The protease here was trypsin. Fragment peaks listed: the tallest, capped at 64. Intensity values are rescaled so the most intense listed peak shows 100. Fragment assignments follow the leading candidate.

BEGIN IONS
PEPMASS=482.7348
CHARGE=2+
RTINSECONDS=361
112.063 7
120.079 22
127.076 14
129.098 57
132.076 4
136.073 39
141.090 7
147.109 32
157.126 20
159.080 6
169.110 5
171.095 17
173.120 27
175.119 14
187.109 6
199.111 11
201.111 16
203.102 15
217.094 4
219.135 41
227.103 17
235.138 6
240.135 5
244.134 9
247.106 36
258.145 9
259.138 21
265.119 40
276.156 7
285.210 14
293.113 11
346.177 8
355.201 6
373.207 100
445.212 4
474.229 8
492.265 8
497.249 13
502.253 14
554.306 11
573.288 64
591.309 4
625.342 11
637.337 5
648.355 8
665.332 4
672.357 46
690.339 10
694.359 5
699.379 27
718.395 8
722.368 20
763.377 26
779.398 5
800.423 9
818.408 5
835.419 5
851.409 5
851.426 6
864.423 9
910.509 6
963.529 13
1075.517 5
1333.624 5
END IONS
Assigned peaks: 136.073 is immonium Y | 258.145 is y2-18 | 265.119 is a2 | 276.156 is y2 | 293.113 is b2 | 355.201 is y3-18 | 373.207 is y3 | 445.212 is b4-18 | 502.253 is y4 | 573.288 is y5 | 672.357 is y6 | 835.419 is y7
Best candidate: EYVAEPEK [99%]
PTMs: none
Molecular formula: C43H65N9O16
Theoretical neutral mass: 963.4549 Da
Mass error: +0.1 ppm
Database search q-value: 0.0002
Measured neutral mass: 963.455 Da